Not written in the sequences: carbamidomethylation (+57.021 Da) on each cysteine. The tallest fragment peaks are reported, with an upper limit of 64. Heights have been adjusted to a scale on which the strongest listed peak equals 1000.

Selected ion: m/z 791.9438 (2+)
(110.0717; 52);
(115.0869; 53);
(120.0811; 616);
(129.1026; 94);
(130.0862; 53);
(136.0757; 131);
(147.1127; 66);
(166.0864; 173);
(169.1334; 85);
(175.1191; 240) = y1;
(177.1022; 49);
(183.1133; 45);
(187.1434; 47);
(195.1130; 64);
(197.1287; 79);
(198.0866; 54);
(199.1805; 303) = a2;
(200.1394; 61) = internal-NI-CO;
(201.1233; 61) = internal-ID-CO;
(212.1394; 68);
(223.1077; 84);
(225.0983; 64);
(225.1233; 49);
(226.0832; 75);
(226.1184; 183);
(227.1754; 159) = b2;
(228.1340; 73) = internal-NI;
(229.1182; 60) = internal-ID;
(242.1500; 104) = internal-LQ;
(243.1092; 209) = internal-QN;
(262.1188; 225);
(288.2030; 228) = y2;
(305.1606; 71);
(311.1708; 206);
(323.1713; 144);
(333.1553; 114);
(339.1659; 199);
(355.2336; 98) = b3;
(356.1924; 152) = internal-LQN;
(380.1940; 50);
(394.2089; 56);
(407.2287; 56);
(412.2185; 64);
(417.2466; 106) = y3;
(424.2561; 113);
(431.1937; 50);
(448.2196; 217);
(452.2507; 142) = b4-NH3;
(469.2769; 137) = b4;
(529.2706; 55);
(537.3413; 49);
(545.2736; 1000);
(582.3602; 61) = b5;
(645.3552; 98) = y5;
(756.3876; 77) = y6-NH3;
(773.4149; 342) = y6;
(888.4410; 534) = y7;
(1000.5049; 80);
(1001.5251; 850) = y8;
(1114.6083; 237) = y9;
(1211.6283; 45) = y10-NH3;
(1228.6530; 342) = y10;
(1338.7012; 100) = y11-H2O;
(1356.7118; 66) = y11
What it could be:
- LLQNIIDQVEEIR - high, 99%
Modified residues: none | Molecular formula: C69H119N19O23 | Calculated mass: 1581.8726 Da | Precursor mass error: +0.3 ppm | Matched intensity: 50% | Backbone bonds with an ion: 10 of 12 | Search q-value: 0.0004 | Observed mass: 1581.873 Da

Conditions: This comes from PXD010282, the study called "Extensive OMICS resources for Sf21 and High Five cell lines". The study's record names Spodoptera frugiperda and Trichoplusia ni. Recorded for this sample: strain: Sf21; material: cells; extract: tryptic peptides, high pH reversed-phase prefractionated; method: MaxQuant Andromeda peak list, HCD FTMS. Protease used: trypsin. The software merged each recognised isotope cluster into one peak at charge 1.